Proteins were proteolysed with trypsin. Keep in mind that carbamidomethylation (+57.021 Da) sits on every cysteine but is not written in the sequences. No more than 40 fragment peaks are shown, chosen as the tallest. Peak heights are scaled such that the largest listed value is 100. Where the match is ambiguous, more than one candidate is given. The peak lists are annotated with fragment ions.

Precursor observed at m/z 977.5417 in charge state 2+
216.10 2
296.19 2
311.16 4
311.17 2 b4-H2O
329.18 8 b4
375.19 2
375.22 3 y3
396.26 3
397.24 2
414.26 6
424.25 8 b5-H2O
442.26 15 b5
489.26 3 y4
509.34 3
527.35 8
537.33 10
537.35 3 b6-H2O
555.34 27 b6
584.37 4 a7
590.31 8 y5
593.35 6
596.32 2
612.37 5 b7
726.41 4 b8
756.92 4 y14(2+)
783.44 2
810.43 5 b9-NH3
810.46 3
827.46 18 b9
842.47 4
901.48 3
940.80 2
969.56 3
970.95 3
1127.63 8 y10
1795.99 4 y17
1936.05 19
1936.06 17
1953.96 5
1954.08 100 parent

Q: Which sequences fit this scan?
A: GTLGLIGNTPLVEVTNVEK (99%)

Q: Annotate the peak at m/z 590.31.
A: Peak at m/z 590.31, assigned y5: the last 5 residues (TNVEK), charge 1+.

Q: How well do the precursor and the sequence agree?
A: The theoretical value, m/z 977.5464, yields a relative error of -4.8 ppm.

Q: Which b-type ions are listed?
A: b4, b5, b6, b7, b8 and b9.

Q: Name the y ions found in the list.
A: y3, y4, y5, y10, y14 and y17.